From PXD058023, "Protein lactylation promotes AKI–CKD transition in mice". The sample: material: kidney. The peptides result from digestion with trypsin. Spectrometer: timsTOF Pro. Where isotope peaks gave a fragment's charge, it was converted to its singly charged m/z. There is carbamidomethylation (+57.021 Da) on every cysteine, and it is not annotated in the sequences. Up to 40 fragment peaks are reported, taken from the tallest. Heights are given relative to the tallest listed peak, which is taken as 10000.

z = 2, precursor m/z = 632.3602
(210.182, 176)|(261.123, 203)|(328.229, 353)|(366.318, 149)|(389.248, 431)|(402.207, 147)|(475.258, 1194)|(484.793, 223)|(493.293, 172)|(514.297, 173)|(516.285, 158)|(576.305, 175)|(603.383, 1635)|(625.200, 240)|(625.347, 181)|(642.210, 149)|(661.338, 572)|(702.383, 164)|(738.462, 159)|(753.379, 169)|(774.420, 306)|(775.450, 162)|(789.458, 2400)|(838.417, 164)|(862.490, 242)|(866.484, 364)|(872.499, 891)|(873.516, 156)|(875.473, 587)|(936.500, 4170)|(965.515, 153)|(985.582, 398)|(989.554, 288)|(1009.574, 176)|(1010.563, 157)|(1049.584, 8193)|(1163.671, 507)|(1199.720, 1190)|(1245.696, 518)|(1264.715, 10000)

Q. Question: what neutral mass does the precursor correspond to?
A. By the relation M = (m/z − 1.00728) × 2, M is 1262.706 Da.

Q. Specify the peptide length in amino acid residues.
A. Residue count: 9.

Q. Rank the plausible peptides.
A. TIIM(ox)WK(hib)LTR
Reliability: highly likely

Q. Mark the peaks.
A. 389.248 -> y3 | 603.383 -> y4 | 789.458 -> y5 | 936.500 -> y6 | 1049.584 -> y7 | 328.229 -> b3 | 475.258 -> b4 | 661.338 -> b5 | 875.473 -> b6 | 872.499 -> y6-CH4SO | 985.582 -> y7-CH4SO | 516.285 -> y7-H2O 2+

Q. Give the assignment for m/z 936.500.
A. At m/z 936.500: y6, corresponding to the last 6 residues (MWKLTR), charge 1+.

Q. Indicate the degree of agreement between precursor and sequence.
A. The m/z should be 632.3601 in theory, so the error is +0.1 ppm.

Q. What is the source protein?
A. Small ribosomal subunit protein RACK1 (Rack1, P68040), residues 39 to 47.

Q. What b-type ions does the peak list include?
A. b3, b4, b5 and b6.